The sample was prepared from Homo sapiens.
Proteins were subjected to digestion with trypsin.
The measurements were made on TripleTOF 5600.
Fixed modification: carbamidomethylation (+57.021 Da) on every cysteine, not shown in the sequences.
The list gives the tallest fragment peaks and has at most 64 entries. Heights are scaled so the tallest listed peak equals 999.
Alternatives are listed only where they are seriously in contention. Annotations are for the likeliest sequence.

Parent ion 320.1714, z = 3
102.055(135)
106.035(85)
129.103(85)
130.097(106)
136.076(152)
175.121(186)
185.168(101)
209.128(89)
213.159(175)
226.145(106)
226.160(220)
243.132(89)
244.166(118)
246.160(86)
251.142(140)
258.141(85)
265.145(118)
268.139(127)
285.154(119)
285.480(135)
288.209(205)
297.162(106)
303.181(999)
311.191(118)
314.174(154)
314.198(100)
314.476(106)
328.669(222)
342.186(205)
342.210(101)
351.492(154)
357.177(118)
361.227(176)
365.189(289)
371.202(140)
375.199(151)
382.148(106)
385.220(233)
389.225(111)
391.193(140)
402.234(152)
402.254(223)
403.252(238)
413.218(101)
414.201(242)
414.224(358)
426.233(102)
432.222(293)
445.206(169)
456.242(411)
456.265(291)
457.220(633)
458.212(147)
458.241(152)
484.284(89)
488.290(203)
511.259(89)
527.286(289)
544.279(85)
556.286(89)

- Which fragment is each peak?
  175.12 y1 +R, 246.16 y2 +A, 303.18 y3 +G, 432.22 y4 +E, 213.16 b2 +VL, 342.21 b3 +E, 456.24 b4 +N, 527.29 b5 +A, 243.13 y5-H2O^2, 185.17 a2, 314.17 p-H2O^3, 357.18 internal-LEN, 102.06 imm(E)

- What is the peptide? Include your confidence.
  VLENAEGAR
Probability: 95%

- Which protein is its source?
  Stress-70 protein, mitochondrial (HSPA9, P38646), residues 77 to 85.

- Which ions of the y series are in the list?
  y1, y2, y3 and y4.

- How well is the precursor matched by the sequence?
  The m/z should be 320.1699 in theory, so the error is +4.6 ppm.